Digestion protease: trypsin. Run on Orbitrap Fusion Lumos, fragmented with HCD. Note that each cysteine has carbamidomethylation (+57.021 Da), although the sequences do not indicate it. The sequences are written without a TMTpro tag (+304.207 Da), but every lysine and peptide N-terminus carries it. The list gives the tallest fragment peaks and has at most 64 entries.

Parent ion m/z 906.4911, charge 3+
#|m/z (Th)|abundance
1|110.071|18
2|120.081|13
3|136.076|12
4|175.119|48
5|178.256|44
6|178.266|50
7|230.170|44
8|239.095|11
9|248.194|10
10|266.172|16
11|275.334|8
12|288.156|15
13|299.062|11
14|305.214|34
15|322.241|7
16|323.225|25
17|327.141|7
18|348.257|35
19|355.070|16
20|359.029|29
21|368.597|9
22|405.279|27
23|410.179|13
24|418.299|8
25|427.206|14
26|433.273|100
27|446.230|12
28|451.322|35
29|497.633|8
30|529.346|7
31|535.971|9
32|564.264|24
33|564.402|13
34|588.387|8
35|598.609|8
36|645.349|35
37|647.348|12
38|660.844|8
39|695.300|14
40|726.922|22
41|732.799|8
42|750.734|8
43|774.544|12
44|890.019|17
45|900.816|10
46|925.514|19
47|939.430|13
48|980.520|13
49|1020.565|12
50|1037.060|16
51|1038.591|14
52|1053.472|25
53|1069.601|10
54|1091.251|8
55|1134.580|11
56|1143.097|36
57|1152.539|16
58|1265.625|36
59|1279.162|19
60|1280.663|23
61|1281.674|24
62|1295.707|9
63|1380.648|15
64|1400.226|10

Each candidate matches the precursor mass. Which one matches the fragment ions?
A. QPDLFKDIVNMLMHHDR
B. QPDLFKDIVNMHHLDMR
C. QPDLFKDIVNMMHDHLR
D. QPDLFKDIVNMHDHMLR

QPDLFKDIVNMLMHHDR, labeled A.

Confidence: very high, 99%
Matched peaks:
| m/z | ion |
|---|---|
| 175.119 | y1 |
| 427.206 | y3 |
| 564.264 | y4 |
| 695.300 | y5 |
| 939.430 | y7 |
| 1053.472 | y8 |
| 1152.539 | y9 |
| 1265.625 | y10 |
| 1380.648 | y11 |
| 980.520 | y13(2+) |
| 1037.060 | y14(2+) |
| 1143.097 | y16(2+) |
| 433.273 | b1 |
| 645.349 | b3 |
| 726.922 | b7(2+) |
| 890.019 | b10(2+) |
| 410.179 | y3-NH3 |
| 1134.580 | y16-NH3(2+) |
| 405.279 | a1 |
| 900.816 | prec-NH3(3+) |
| 1020.565 | internal-PDLFKD |
| 110.071 | immonium H |
| 120.081 | immonium F |
| 305.214 | intact tag |